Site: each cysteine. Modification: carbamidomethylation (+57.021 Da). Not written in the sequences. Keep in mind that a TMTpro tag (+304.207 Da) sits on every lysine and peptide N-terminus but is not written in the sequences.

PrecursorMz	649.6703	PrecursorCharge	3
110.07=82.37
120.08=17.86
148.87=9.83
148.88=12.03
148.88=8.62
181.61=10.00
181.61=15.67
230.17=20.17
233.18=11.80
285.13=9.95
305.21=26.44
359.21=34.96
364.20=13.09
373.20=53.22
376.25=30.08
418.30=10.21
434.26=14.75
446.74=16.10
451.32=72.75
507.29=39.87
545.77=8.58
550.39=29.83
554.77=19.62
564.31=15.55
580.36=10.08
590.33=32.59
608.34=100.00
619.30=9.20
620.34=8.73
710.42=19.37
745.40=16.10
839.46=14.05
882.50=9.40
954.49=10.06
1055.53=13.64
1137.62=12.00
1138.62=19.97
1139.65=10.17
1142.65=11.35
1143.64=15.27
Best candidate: AMTHFTDECVK
Confidence: almost certain, 99%
Runners-up: none
Formula: C72[13C]14H137N17[15N]4O25S2 | Precursor mass error: +0.2 ppm | Bond coverage: 10 of 10 | Species: Homo sapiens | Order not shown by the fragments: none
Fragment ions:
y1	451.32
y2	550.39
y3	710.42
y4	839.46
y5	954.49
y6	1055.53
b1	376.25
b2	507.29
b3	608.34
b4	745.40
b4++	373.20
b5++	446.74
b7++	554.77
b8++	619.30
b3-H2O	590.33
b4-H2O++	364.20
b7-H2O++	545.77
HF internal	285.13
imm. H	110.07
imm. F	120.08
cleaved tag	305.21

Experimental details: Organism(s): Homo sapiens. The sample: material: Merkel cell carcinoma cells. Peptides were generated by digestion with trypsin. MS2 spectra: HCD, acquired on Orbitrap Eclipse.